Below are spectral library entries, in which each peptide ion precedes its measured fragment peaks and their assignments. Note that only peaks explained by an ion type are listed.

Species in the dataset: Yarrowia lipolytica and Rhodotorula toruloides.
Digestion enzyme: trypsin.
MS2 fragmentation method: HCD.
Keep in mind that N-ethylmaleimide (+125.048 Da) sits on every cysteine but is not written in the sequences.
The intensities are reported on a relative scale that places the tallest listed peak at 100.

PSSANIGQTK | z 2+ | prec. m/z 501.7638
129.101 4 y1-H2O
130.085 3 y1-NH3
147.112 6 y1
157.096 29 a2
167.080 6 b2-H2O
185.091 26 b2
248.159 12 y2
254.112 9 b3-H2O
272.123 4 b3
325.149 4 b4-H2O
343.160 3 b4
358.208 4 y3-H2O
400.715 8 y8-H2O++
433.239 30 y4
440.177 5 b5-NH3
457.202 5 b5
492.757 13 prec-H2O++
493.248 4 prec-NH3++
546.323 13 y5
570.287 7 b6
660.366 22 y6
731.403 17 y7
800.424 4 y8-H2O
818.434 71 y8
887.454 8 y9-H2O
888.443 4 y9-NH3
905.466 100 y9
Probability: 99%